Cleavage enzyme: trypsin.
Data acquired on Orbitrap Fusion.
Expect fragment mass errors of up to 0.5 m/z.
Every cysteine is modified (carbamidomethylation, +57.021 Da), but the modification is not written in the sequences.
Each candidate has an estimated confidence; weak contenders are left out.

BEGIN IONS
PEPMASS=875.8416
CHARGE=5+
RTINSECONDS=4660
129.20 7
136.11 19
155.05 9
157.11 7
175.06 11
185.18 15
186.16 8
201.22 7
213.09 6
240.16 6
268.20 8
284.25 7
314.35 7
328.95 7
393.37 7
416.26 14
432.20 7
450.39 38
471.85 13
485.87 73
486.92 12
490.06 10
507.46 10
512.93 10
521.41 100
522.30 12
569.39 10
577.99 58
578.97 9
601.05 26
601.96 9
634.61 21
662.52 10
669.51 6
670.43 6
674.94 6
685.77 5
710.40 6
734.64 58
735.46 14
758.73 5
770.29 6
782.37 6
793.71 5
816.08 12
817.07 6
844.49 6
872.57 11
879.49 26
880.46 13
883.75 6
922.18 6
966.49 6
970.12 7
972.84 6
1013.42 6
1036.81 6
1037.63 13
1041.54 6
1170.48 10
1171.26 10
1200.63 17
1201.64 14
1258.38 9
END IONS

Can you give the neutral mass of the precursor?
Subtract 1.00728 from the m/z and multiply the result by 5: 4374.172 Da.

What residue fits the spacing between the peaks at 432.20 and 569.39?
They sit 137.19 apart, and that matches histidine (H) (residue mass 137.06).

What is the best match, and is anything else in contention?
M(ox)RQHSENAALIAEFLDGHPAVQTVLYPGLPSHPNHDVAAR
Posterior probability: 99%

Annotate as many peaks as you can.
immonium Y 136.11, y1-H2O 157.11, y1 175.06, b6 2+ 393.37, y4 416.26, b3 432.20, b7 2+ 450.39, b8 2+ 485.87, b9 2+ 521.41, b4 569.39, b10 2+ 577.99, y11 2+ 601.05, b11 2+ 634.61, b13 2+ or y14 2+ 734.64, y7 782.37, y15 2+ 816.08, y8 879.49, y8 M+1 880.46, b9 1041.54, y22 2+ 1170.48, y11 1200.63, y11 M+1 1201.64, b23-H2O 2+ or y24-H2O 2+ 1258.38

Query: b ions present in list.
b3, b4, b6, b7, b8, b9, b10 and b11.

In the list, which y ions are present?
y1, y4, y7, y8, y11, y15 and y22.

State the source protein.
Cystathionine gamma-synthase (metB, I7GDT7), residues 258 to 297.

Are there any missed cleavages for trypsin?
Uncut after R2; total 1.